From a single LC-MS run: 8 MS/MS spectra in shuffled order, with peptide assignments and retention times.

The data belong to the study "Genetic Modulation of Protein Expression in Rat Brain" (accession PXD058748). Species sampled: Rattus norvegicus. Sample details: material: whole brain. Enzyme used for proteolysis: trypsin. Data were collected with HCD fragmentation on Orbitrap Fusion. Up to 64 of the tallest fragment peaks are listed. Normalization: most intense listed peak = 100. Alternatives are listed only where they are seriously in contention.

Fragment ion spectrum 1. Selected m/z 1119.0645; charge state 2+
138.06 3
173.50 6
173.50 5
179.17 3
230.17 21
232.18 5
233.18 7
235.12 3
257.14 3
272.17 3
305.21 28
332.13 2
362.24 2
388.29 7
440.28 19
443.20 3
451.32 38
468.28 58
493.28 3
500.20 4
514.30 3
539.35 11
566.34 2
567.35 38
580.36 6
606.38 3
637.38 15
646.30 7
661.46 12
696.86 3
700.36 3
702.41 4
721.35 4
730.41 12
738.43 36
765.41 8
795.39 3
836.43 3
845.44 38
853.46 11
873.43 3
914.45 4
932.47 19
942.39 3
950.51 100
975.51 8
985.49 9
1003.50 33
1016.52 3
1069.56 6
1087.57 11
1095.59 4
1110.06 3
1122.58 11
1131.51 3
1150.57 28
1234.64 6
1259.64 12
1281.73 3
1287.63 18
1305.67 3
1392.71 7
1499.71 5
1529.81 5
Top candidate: [+304.2071]-YVYDSAFHPDTGEK[+304.2071]
ID confidence: 90%
Peak annotations:
- 235.12: int(HP)
- 305.21: tag ion
- 440.28: a1
- 443.20: int(SAFH)
- 451.32: y1
- 468.28: b1
- 500.20: int(PDTGE)
- 539.35: a2
- 567.35: b2
- 580.36: y2
- 637.38: y3
- 696.86: y10++
- 702.41: a3
- 730.41: b3
- 738.43: y4
- 836.43: y5-NH3
- 845.44: b4
- 853.46: y5
- 914.45: b5-H2O
- 932.47: b5
- 950.51: y6
- 975.51: a6
- 985.49: b6-H2O
- 1003.50: b6
- 1069.56: y7-H2O
- 1087.57: y7
- 1110.06: p-H2O++
- 1122.58: a7
- 1150.57: b7
- 1234.64: y8
- 1259.64: a8
- 1287.63: b8
- 1305.67: y9
- 1392.71: y10
- 1499.71: b10
RT: 51.7 min

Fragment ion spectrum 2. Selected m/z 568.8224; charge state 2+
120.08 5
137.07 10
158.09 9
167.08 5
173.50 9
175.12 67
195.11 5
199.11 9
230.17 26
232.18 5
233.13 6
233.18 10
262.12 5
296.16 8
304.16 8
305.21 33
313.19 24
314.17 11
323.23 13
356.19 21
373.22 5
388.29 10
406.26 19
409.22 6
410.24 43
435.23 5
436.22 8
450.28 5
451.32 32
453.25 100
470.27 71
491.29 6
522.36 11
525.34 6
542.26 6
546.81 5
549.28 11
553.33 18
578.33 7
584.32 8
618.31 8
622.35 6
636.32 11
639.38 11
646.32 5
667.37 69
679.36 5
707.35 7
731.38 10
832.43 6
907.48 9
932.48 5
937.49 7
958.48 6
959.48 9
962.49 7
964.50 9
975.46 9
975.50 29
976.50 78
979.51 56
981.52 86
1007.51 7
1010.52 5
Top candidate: [+304.2071]-TFNPPTR
ID confidence: 95%
Peak annotations:
- 120.08: imm. F
- 158.09: y1-NH3
- 175.12: y1
- 296.16: int(PPT)
- 305.21: tag ion
- 356.19: y3-NH3
- 373.22: y3
- 406.26: b1
- 453.25: y4-NH3
- 470.27: y4
- 525.34: a2
- 553.33: b2
- 584.32: y5
- 639.38: a3
- 667.37: b3
- 731.38: y6
RT: 24.2 min

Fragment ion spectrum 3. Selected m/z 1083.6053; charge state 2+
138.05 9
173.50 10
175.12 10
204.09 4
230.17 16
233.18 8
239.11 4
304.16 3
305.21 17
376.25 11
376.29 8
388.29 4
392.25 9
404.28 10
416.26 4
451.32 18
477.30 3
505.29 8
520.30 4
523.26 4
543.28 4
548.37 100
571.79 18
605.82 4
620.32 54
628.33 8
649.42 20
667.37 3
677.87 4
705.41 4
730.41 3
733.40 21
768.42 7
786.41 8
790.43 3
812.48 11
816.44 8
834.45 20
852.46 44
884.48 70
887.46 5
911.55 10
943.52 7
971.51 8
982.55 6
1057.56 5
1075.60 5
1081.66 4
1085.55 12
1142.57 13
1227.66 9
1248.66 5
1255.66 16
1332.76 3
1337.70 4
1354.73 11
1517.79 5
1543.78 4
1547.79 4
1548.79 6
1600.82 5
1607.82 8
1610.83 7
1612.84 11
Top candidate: [+304.2071]-AEDITHNGIVYTPK[+304.2071]
ID confidence: 99%
Peak annotations:
- 239.11: int(TH)
- 305.21: tag ion
- 376.25: b1
- 451.32: y1
- 477.30: a2
- 505.29: b2
- 543.28: b7++
- 548.37: y2
- 571.79: b8++
- 620.32: b3
- 628.33: b9++
- 649.42: y3
- 677.87: b10++
- 705.41: a4
- 733.40: b4
- 812.48: y4
- 816.44: b5-H2O
- 834.45: b5
- 911.55: y5
- 943.52: a6
- 971.51: b6
- 1057.56: a7
- 1081.66: y7
- 1085.55: b7
- 1142.57: b8
- 1227.66: a9
- 1255.66: b9
- 1332.76: y9
- 1337.70: b10-NH3
- 1354.73: b10
- 1517.79: b11
- 1600.82: b12-H2O
RT: 51.1 min

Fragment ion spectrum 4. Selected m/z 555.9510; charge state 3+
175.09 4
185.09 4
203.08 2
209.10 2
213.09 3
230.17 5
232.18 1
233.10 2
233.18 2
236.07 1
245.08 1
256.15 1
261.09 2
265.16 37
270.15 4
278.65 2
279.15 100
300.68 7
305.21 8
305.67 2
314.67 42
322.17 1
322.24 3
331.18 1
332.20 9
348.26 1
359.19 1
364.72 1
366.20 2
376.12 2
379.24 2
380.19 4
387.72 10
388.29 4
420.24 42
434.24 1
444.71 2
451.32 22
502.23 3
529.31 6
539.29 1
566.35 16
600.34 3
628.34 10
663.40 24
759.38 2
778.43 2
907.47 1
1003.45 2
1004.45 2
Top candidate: [+304.2071]-DHAMEDPDK[+304.2071]
ID confidence: 99%
Peak annotations:
- 175.09: int(AM-CO)
- 185.09: int(DP-CO)
- 203.08: int(AM)
- 209.10: int(HA)
- 213.09: int(DP)
- 233.10: int(ME-CO)
- 245.08: int(ED)
- 261.09: int(ME)
- 270.15: b2-H2O++
- 279.15: b2++
- 305.21: tag ion
- 305.67: b3-H2O++
- 314.67: b3++
- 332.20: y3++
- 376.12: int(MED)
- 380.19: b4++
- 420.24: b1
- 444.71: b5++
- 451.32: y1
- 502.23: b6++
- 529.31: a2
- 539.29: b2-H2O
- 566.35: y2
- 600.34: a3
- 628.34: b3
- 663.40: y3
- 759.38: b4
- 778.43: y4
- 907.47: y5
- 1003.45: b6
- 1004.45: b6 M+1
RT: 18.7 min

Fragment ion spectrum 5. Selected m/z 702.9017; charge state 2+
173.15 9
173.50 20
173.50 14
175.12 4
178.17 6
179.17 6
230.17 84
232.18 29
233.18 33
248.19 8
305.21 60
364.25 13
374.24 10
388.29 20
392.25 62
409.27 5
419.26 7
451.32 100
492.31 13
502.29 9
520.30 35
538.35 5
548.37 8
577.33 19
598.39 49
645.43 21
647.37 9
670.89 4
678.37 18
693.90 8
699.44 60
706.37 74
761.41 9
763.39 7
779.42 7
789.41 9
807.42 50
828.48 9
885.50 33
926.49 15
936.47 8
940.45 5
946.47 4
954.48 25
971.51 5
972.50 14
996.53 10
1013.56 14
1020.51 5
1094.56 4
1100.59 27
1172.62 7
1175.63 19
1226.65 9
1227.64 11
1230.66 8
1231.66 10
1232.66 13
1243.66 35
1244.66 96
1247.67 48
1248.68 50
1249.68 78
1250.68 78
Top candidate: [+304.2071]-SQGETFK[+304.2071]
ID confidence: 99%
Peak annotations:
- 305.21: tag ion
- 364.25: a1
- 392.25: b1
- 451.32: y1
- 492.31: a2
- 502.29: b2-H2O
- 520.30: b2
- 577.33: b3
- 598.39: y2
- 678.37: a4
- 693.90: p-H2O++
- 699.44: y3
- 706.37: b4
- 779.42: a5
- 789.41: b5-H2O
- 807.42: b5
- 828.48: y4
- 885.50: y5
- 926.49: a6
- 936.47: b6-H2O
- 954.48: b6
- 996.53: y6-NH3
- 1013.56: y6
RT: 24.4 min

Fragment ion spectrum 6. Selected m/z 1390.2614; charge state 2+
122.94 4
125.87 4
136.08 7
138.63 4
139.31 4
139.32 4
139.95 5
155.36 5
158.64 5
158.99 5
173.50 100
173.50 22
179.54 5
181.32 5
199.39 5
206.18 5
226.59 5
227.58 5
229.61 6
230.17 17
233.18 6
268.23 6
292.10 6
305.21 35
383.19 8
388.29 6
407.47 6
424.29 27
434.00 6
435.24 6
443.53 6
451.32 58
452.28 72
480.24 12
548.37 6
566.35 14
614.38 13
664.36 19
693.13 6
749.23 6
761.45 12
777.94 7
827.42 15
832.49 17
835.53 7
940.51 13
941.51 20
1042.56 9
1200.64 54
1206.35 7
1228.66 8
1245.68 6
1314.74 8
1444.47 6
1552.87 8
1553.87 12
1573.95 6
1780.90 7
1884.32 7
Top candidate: [+304.2071]-FPDYLTVSPPIGDLQAFYK[+304.2071]
ID confidence: 99%
Peak annotations:
- 136.08: imm. Y
- 305.21: tag ion
- 383.19: int(PIGD)
- 424.29: a1
- 451.32: y1
- 452.28: b1
- 480.24: int(PPIGD)
- 614.38: y2
- 664.36: b3
- 761.45: y3
- 827.42: b4
- 832.49: y4
- 940.51: b5
- 1228.66: y8-NH3
- 1245.68: y8
- 1552.87: y11
- 1553.87: y11 M+1
RT: 98.8 min

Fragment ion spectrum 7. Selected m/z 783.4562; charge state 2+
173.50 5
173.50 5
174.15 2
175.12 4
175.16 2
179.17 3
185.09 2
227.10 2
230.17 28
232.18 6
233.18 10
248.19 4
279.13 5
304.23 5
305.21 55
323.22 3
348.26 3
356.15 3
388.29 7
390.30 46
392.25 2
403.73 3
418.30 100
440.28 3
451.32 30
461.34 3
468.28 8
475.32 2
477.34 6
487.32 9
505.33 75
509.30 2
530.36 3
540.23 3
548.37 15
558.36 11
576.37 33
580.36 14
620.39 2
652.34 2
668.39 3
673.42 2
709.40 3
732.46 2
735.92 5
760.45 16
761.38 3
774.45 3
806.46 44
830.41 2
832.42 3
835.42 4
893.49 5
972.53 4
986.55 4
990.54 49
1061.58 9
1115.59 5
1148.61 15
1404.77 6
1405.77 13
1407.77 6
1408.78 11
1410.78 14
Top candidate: [+304.2071]-ISAPSPEEK[+304.2071]
ID confidence: 99%
Peak annotations:
- 185.09: int(PS)
- 227.10: int(PE)
- 305.21: tag ion
- 356.15: int(PEE)
- 390.30: a1
- 403.73: y4++
- 418.30: b1
- 451.32: y1
- 477.34: a2
- 487.32: b2-H2O
- 505.33: b2
- 540.23: int(PSPEE)
- 548.37: a3
- 558.36: b3-H2O
- 576.37: b3
- 580.36: y2
- 673.42: b4
- 709.40: y3
- 732.46: a5
- 760.45: b5
- 774.45: p-H2O++
- 806.46: y4
- 893.49: y5
- 972.53: y6-H2O
- 986.55: b7
- 990.54: y6
- 1061.58: y7
- 1115.59: b8
- 1148.61: y8
RT: 36.6 min

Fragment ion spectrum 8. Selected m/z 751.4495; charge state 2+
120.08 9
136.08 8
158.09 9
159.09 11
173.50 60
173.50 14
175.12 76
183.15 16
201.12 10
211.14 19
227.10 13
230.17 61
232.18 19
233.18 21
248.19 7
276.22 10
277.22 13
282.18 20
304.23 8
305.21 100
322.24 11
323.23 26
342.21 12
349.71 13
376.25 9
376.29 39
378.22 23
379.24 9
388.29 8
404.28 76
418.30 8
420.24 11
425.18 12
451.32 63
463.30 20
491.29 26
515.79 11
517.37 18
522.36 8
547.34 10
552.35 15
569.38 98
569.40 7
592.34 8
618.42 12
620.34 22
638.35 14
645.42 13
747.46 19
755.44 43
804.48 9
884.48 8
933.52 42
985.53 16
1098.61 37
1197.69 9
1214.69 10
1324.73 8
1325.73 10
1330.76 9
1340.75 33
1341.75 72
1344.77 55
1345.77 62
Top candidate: [+304.2071]-VLTEGEPLALR
ID confidence: 99%
Peak annotations:
- 158.09: y1-NH3
- 175.12: y1
- 282.18: int(PLA)
- 305.21: tag ion
- 342.21: y3-NH3
- 349.71: y6++
- 376.29: a1
- 378.22: y7++
- 404.28: b1
- 517.37: b2
- 552.35: y5-NH3
- 569.38: y5
- 618.42: b3
- 747.46: b4
- 755.44: y7
- 804.48: b5
- 884.48: y8
- 933.52: b6
- 985.53: y9
- 1098.61: y10
- 1214.69: b9
RT: 69.6 min